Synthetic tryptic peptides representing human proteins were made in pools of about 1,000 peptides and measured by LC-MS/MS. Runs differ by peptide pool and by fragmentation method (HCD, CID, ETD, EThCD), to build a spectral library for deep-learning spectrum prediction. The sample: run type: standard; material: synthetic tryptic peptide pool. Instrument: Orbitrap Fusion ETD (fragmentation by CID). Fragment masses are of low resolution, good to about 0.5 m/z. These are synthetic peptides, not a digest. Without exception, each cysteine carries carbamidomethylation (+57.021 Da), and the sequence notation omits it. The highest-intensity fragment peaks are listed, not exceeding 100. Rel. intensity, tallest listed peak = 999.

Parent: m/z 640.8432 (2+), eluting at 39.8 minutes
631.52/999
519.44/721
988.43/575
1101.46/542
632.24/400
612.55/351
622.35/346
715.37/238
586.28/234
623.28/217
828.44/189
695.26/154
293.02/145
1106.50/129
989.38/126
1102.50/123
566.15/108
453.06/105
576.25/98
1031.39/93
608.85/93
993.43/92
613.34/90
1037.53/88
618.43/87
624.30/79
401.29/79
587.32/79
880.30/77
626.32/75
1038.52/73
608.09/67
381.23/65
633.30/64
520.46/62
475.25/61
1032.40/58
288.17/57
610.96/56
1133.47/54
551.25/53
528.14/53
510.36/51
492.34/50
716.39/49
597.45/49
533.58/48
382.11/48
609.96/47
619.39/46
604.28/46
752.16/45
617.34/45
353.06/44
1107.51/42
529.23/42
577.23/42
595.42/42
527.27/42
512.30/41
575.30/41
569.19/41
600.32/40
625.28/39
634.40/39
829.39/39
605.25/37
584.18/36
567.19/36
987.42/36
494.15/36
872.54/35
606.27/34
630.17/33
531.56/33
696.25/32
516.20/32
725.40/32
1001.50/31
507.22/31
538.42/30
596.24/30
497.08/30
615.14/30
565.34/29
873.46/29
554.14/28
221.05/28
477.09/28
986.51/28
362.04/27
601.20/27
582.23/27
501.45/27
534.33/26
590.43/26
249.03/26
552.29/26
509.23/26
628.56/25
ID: (+42.01)-HICLEGQLIR
Reliability: 80%
Ions assigned:
- y2, 288.17
- b2, 293.02
- y3, 401.29
- b3, 453.06
- y4, 529.23
- b4, 566.15
- b4 13C, 567.19
- y5, 586.28
- y5 13C, 587.32
- precursor-H2O^2+, 631.52
- b5, 695.26
- b5 13C, 696.25
- y6, 715.37
- y6 13C, 716.39
- y7, 828.44
- y7 13C, 829.39
- b7, 880.30
- y8, 988.43
- y8 13C, 989.38
- b8, 993.43
- y9, 1101.46
- y9 13C, 1102.50
- b9, 1106.50
- b9 13C, 1107.51